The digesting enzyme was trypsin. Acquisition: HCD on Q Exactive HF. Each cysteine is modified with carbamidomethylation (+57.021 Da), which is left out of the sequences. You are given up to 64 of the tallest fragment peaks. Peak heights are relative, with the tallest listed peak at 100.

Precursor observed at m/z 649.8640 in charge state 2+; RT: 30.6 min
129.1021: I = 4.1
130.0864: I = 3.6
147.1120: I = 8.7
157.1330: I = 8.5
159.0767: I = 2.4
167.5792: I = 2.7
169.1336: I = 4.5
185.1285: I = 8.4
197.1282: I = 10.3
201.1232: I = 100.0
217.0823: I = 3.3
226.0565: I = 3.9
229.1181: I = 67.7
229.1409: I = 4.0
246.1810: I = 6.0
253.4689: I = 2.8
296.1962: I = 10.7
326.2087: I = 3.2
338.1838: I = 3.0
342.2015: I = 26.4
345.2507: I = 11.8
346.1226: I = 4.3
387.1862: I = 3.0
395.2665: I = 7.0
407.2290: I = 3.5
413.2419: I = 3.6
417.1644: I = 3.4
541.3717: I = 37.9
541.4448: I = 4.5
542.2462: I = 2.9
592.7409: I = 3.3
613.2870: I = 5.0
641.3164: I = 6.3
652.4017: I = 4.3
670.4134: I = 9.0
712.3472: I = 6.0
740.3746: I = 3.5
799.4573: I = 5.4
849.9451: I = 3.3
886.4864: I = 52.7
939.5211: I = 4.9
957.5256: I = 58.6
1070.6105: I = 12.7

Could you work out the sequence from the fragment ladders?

The neutral mass is 1297.713 Da for the 2+ precursor at m/z 649.8640.

y ladder, starting at 19.018 for water plus a proton, read from the C-terminus:
y1 147.1120: +128.0942 = K
y2 246.1810: +99.0690 = V
y3 345.2507: +99.0697 = V
y5 541.3717: +196.1210 = a gap, perhaps P + V
y6 670.4134: +129.0417 = E
y7 799.4573: +129.0439 = E
y8 886.4864: +87.0291 = S
y9 957.5256: +71.0392 = A
y10 1070.6105: +113.0849 = L/I
Final y -> MH+: 228.11 = a gap, perhaps D + L/I, or E + V, or M + P

The b ions, taken from the N-terminus, build up from a proton (1.007):
b2 229.1181: +228.1108 = a gap, perhaps D + L/I, or E + V, or M + P
b3 342.2015: +113.0834 = L/I
b4 413.2419: +71.0404 = A

Sequence with mass gaps: {228.1108}LASEE{196.1210}VVK. Read L as L or I.

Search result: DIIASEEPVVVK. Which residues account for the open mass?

Gap 228.1108 -> DI (228.111)
Gap 196.1210 -> PV (196.121)
Total: 1297.713 Da calculated, 1297.713 Da from the precursor.

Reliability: 99%
Fragment assignments:
129.10 y1-H2O+
130.09 y1-NH3+
147.11 y1+
157.13 int IA-CO
159.08 int AS
169.13 int PV-CO
185.13 int IA
197.13 int PV
201.12 a2+
217.08 int SE
229.12 b2+
246.18 y2+
296.20 int PVV
342.20 b3+
345.25 y3+
346.12 int SEE
395.27 int PVVV
413.24 b4+
417.16 int ASEE
541.37 y5+
652.40 y6-H2O+
670.41 y6+
799.46 y7+
886.49 y8+
939.52 y9-H2O+
957.53 y9+
1070.61 y10+